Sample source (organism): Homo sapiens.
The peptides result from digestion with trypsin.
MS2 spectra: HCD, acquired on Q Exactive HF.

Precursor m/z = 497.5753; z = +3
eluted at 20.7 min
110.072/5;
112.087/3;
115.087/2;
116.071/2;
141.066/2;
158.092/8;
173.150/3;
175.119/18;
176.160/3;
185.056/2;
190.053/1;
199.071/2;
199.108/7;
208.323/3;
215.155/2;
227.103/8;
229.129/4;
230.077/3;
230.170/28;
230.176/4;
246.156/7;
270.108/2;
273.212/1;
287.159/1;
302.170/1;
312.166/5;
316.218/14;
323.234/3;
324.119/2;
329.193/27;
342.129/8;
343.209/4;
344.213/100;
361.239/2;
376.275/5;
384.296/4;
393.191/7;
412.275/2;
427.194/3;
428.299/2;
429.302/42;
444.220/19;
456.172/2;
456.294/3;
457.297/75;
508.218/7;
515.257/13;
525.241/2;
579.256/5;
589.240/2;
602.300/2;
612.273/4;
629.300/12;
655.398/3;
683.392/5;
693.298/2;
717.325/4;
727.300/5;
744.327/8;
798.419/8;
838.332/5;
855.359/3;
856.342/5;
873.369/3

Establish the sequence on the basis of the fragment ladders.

Given a precursor m/z of 497.5753 and a charge of 3+, the neutral mass equals 1489.704 Da.

Beginning at water plus a proton (19.018), read the y ions from the C-terminus:
y1 175.119: +156.101 = R
y2 246.156: +71.037 = A
y3 393.191: +147.035 = M(+15.99)
y4 508.218: +115.027 = D
y5 579.256: +71.038 = A
y6 693.298: +114.042 = N
From: last y ion; to: whole peptide (MH+); difference: 797.41 = residues not identified by this step

b ladder, starting at 1.007 for a proton, read from the N-terminus:
b1 344.213: +343.206 = N with the terminal +229.16
b2 457.297: +113.084 = L/I
b4 683.392: +226.095 = maybe E + P; order not shown
b5 798.419: +115.027 = D

Together the steps give [TMT6plex]-NL[gap 226.095]DNADM[Oxidation]AR, with each open stretch written as its mass. Read L as L or I.

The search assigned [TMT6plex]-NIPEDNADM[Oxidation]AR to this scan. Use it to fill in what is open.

226.095: PE, 226.095 by calculation
The peptide's calculated mass is 1489.703 Da.

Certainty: very high
Fragment matches: {"112.09": "Imm-R-NH3", "158.09": "y1-NH3", "175.12": "y1", "199.11": "int PE-CO", "227.10": "int PE", "229.13": "y2-NH3", "230.08": "int DN", "230.17": "cleaved tag", "246.16": "y2", "316.22": "a1", "324.12": "int PED-H2O", "329.19": "y3-CH4SO", "342.13": "int PED", "344.21": "b1", "393.19": "y3", "429.30": "a2", "444.22": "y4-CH4SO", "456.17": "int PEDN", "457.30": "b2", "508.22": "y4", "515.26": "y5-CH4SO", "579.26": "y5", "629.30": "y6-CH4SO", "655.40": "a4", "683.39": "b4", "693.30": "y6", "744.33": "y7-CH4SO", "798.42": "b5", "873.37": "y8-CH4SO"}